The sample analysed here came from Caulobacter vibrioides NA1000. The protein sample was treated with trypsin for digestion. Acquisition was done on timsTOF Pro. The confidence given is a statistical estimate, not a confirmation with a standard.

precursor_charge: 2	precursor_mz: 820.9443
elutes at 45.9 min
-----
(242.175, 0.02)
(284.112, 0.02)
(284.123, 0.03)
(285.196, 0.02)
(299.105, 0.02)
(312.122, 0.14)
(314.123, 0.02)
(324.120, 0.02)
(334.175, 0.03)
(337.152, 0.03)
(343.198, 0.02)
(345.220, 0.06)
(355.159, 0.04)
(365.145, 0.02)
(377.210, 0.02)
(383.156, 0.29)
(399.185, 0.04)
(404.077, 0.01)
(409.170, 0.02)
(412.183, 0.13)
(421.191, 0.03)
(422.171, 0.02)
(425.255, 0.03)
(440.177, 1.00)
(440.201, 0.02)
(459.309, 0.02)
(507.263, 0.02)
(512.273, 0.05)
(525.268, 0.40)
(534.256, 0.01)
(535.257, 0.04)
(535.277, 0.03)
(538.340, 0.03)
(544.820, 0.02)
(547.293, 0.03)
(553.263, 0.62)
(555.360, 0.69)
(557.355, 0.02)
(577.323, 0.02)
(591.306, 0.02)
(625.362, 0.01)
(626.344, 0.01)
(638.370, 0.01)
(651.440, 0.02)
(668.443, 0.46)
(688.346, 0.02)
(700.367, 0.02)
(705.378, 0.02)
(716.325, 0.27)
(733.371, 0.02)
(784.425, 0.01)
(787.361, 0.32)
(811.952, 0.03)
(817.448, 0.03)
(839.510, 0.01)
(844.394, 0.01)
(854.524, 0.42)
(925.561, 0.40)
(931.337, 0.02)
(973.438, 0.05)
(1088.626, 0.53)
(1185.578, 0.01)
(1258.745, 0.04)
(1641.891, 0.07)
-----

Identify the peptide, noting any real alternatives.
[-17.0265]-QEAAGIYAWLPLGLR
Chance of being right: 0.99

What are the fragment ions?
345.22 → y3
555.36 → y5
668.44 → y6
854.52 → y7
925.56 → y8
1088.63 → y9
544.82 → y9++
312.12 → b3
383.16 → b4
440.18 → b5
553.26 → b6
716.33 → b7
787.36 → b8
973.44 → b9
538.34 → y5-NH3
365.15 → b4-H2O
422.17 → b5-H2O
535.26 → b6-H2O
284.12 → a3
355.16 → a4
412.18 → a5
525.27 → a6
334.18 → int. GIY

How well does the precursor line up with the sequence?
The error is +1.1 ppm relative to the theoretical m/z of 820.9434.

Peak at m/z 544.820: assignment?
That's y9++ at m/z 544.820, in other words the last 9 residues (YAWLPLGLR), charge 2+.

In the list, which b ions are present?
b3, b4, b5, b6, b7, b8 and b9.

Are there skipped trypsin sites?
Missed cleavages: none.